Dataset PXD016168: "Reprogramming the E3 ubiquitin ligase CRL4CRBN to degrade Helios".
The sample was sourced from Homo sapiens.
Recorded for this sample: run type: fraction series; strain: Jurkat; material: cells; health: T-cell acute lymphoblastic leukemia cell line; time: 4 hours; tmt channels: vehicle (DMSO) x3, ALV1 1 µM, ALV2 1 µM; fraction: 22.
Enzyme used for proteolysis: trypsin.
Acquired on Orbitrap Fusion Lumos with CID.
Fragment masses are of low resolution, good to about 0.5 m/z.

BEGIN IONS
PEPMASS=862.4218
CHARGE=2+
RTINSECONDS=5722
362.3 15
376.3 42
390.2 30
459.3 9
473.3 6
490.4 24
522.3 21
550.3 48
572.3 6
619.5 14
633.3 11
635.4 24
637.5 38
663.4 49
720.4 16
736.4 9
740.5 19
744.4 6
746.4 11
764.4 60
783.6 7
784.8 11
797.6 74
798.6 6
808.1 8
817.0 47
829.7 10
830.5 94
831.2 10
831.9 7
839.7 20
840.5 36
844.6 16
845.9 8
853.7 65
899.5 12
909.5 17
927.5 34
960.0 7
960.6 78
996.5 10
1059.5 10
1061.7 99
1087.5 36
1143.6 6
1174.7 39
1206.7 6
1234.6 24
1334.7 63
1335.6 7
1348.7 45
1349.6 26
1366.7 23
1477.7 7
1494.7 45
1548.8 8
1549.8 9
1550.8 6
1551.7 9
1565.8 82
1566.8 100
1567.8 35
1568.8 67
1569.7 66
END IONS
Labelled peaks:
376.3,y1
490.4,y2
637.5,y3
797.6,y4
960.6,y5
1061.7,y6
1174.7,y7
1334.7,y8
390.2,b1
550.3,b2
663.4,b3
764.4,b4
927.5,b5
1087.5,b6
1234.6,b7
1348.7,b8
473.3,y2-NH3
619.5,y3-H2O
746.4,b4-H2O
909.5,b5-H2O
362.3,a1
522.3,a2
635.4,a3
736.4,a4
899.5,a5
1059.5,a6
1206.7,a7
853.7,precursor-H2O++
798.6,y4 isotope
1335.6,y8 isotope
1349.6,b8 isotope
Sequences that fit: {"(tmt)-C(cam)C(cam)LTYC(cam)FNK(tmt)": "99%"}
Elemental formula: C69[13C]8H120N16[15N]2O20S3
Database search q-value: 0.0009
Species: Homo sapiens
Measured neutral mass: 1722.829 Da
Order not shown by the fragments: none